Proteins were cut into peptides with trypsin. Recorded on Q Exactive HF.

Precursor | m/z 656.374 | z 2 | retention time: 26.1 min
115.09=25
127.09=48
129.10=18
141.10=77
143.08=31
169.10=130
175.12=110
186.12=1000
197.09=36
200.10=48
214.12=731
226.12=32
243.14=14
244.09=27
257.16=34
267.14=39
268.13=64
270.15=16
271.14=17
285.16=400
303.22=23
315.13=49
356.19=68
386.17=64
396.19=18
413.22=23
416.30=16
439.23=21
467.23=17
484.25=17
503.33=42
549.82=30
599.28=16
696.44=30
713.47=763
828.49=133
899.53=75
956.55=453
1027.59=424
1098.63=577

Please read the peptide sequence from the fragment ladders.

Precursor m/z = 656.374, charge = 2+, neutral mass = 1310.733 Da.

y series from the C-terminal end, starting value H2O + H+ (19.018):
y1 175.12: +156.10 = R
y2 303.22: +128.10 = K
y3 416.30: +113.08 = L/I
y4 503.33: +87.03 = S
y6 713.47: +210.14 = maybe L/I + P; order not shown
y7 828.49: +115.02 = D
y8 899.53: +71.04 = A
y9 956.55: +57.02 = G
y10 1027.59: +71.04 = A
y11 1098.63: +71.04 = A
From the last y ion to the whole peptide (MH+): 213.11 = maybe G + R, or N + V; order not shown

b series, N-terminal residue first, counted from a proton (1.007):
b2 214.12: +213.11 = maybe G + R, or N + V; order not shown
b3 285.16: +71.04 = A
b4 356.19: +71.03 = A
b5 413.22: +57.03 = G
b6 484.25: +71.03 = A
b7 599.28: +115.03 = D

Combined: (213.11 Da)AAGAD(210.14 Da)SLKR. These steps give only the mass of each gap. Mass does not tell L from I, so L stands for either.

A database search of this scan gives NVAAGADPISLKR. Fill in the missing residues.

Gap 213.11 -> NV (213.111)
Gap 210.14 -> PI (210.137)
The peptide's calculated mass is 1310.731 Da.

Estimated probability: 99%
Annotation:
175.12  y1
303.22  y2
416.30  y3
503.33  y4
713.47  y6
828.49  y7
899.53  y8
956.55  y9
1027.59  y10
1098.63  y11
549.82  y11++
214.12  b2
285.16  b3
356.19  b4
413.22  b5
484.25  b6
599.28  b7
696.44  y6-NH3
197.09  b2-NH3
267.14  b3-H2O
268.13  b3-NH3
396.19  b5-NH3
467.23  b6-NH3
186.12  a2
257.16  a3
115.09  internal-AA-CO
143.08  internal-AA
200.10  internal-AAG
244.09  internal-GAD
271.14  internal-AAGA
315.13  internal-AGAD